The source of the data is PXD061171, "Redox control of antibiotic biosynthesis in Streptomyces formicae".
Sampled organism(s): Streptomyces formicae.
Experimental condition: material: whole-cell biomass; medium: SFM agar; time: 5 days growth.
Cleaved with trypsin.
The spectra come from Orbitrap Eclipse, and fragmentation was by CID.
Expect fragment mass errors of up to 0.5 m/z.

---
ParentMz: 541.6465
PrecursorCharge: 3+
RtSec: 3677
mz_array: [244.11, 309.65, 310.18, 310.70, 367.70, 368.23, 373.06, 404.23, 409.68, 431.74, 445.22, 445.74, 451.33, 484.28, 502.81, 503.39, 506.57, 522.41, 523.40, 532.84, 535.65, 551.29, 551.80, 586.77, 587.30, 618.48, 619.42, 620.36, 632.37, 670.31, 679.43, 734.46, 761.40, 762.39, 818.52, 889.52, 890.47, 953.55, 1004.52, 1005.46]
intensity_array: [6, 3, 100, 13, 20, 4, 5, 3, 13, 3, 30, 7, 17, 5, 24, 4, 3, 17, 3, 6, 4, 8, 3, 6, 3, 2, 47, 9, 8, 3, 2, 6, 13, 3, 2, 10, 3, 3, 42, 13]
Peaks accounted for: 310.18: y3++, 367.70: y4++, 409.68: b5++, 431.74: y6++, 445.22: b6++, 451.33: y1, 502.81: b7++, 522.41: y2, 523.40: y2 13C, 551.29: b8++, 586.77: b9++, 619.42: y3, 620.36: y3 13C, 632.37: b3, 734.46: y4, 761.40: b4, 762.39: b4 13C, 818.52: b5, 889.52: b6, 890.47: b6 13C, 1004.52: b7, 1005.46: b7 13C
Match: [+304.2071]-IDVEGADPAK[+304.2071]
Reliability: very high, 99%
Other contenders: none close
Modifications: a TMTpro tag on the N-terminus and a TMTpro tag on K10
Theoretical neutral mass: 1621.9172 Da
Mass error: +0.3 ppm
Matched intensity: 84%
Bonds covered: 7 of 9
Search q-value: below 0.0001
Protein: Translation initiation factor IF-2 (infB, A0A291QGN2)
Neutral mass: 1621.918 Da